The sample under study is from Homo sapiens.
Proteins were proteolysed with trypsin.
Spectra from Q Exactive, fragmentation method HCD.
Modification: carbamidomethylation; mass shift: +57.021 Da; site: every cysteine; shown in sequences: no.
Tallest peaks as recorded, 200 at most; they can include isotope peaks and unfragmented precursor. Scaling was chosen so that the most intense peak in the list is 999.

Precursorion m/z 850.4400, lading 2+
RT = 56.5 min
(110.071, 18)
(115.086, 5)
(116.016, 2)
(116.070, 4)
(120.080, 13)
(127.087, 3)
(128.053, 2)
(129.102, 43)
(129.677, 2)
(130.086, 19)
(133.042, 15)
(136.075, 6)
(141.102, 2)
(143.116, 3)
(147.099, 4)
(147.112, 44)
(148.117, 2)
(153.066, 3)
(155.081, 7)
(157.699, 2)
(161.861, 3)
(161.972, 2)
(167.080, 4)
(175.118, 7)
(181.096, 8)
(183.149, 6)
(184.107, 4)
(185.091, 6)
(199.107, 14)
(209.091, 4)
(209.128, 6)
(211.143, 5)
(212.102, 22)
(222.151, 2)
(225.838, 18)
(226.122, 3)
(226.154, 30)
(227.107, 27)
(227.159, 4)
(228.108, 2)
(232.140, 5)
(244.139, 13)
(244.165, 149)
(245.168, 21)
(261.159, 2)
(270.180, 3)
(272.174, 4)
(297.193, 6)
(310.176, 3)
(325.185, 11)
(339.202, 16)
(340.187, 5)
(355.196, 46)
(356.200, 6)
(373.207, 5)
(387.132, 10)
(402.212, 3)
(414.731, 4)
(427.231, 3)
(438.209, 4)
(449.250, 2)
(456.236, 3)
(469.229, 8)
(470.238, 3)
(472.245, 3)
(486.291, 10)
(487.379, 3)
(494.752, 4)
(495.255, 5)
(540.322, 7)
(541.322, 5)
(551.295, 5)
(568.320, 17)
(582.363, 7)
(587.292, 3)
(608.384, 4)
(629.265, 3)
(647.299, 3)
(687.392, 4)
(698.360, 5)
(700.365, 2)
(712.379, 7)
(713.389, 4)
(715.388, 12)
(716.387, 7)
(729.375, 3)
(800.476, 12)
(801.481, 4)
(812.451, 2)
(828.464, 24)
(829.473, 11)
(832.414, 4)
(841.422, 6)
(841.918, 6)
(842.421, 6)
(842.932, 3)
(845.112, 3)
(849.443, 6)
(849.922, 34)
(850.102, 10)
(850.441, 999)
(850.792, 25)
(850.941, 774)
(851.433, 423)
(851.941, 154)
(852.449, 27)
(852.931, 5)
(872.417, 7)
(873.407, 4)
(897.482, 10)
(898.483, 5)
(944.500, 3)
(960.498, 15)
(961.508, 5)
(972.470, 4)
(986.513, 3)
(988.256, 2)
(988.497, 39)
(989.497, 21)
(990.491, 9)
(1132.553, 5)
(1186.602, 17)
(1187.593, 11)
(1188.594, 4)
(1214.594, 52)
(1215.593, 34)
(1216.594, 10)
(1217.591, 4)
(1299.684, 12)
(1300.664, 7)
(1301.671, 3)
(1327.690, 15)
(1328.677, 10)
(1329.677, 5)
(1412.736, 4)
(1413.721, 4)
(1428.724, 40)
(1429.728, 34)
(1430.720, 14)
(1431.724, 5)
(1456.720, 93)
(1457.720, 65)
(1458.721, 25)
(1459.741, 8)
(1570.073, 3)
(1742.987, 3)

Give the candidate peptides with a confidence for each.
SRPNIFLCPEIEPK (99%)

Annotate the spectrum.
850.441 [prec^2], 850.941 [prec^2 isotope], 244.165 [y2], 1456.720 [b12], 1457.720 [b12 isotope], 1214.594 [b10], 355.196 [y3-H2O], 147.112 [y1], 129.102 [y1-H2O], 1428.724 [a12], 988.497 [b8], 1429.728 [a12 isotope], 1215.593 [b10 isotope], 226.154 [y2-H2O], 1458.721 [b12 2nd isotope], 828.464 [b7], 212.102 [internal-PN], 245.168 [y2 isotope], 989.497 [b8 isotope], 130.086 [y1-NH3], 1186.602 [a10], 568.320 [b5], 1327.690 [b11], 133.042 [imm. C(cam)], 1430.720 [a12 2nd isotope], 120.080 [imm. F], 244.139 [b2], 800.476 [a7], 715.388 [b6], 1299.684 [a11], 829.473 [b7 isotope], 325.185 [internal-PNI], 1216.594 [b10 2nd isotope], 387.132 [internal-CPE], 486.291 [y4], 469.229 [internal-PEIE], 540.322 [a5], 716.387 [b6 isotope], 872.417 [y7], 712.379 [y6], 356.200 [y3-H2O isotope], 551.295 [b5-NH3], 495.255 [b8^2 isotope], 340.187 [internal-PEI], 1431.724 [a12 3rd isotope], 698.360 [b6-NH3], 373.207 [y3], 1132.553 [y9], 801.481 [a7 isotope], 494.752 [b8^2], 713.389 [y6 isotope], 227.159 [y2-H2O isotope], 438.209 [b4-NH3], 184.107 [internal-PN-CO], 1217.591 [b10 3rd isotope], 687.392 [a6], 261.159 [internal-IF], 148.117 [y1 isotope]

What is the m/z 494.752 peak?
m/z 494.752 is due to b8^2, that is, the first 8 residues (SRPNIFLC), charge 2+.

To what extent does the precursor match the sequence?
The calculated m/z comes out at 850.4454, for an error of -6.4 ppm.